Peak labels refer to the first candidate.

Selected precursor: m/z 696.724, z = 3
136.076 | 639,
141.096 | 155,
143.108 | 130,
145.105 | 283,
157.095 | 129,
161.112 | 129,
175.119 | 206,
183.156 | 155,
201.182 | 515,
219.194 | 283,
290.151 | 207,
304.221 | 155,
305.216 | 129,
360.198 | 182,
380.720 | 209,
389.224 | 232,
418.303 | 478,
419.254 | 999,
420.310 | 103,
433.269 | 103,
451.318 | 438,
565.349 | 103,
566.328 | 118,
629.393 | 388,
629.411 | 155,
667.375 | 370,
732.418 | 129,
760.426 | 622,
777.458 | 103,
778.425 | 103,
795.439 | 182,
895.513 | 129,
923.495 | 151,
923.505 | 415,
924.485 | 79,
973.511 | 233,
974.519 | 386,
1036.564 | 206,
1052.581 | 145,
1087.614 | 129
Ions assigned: y(1) +K[iTRAQ8plex] 451.318 | y(4) +QTD 795.439 | y(7) +TGV 1052.581 | b(1) +[iTRAQ8plex]-N 419.254 | b(3) +PL 629.393 | b(4) +M 760.426 | b(5) +Y 923.495 | b(6) +L 1036.564 | y(4)-NH3 778.425 | y(4)-H2O++ 389.224 | internal GV 157.095 | immonium Y 136.076
Rank 1: [iTRAQ8plex]-NPLMYLTGVQTDK[iTRAQ8plex]
Match confidence: 0.99
Modified residues: an iTRAQ 8-plex tag on the N-terminus and an iTRAQ 8-plex tag on K13
From protein: Integrin alpha-2 (ITGA2, P17301)
Protein's organism: Homo sapiens
Measured neutral mass: 2087.150 Da
Order not shown by the fragments: P2-L3, T7-V9, Q10-D12

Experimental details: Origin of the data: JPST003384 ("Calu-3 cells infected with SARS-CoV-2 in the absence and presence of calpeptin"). Species: Homo sapiens. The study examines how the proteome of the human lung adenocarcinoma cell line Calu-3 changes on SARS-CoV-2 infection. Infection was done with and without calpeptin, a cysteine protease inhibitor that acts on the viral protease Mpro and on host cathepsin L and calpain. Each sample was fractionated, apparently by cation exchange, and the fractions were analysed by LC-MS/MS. The sample: strain: Calu-3; material: cells. The protease used was trypsin. Acquisition was done on TripleTOF 5600.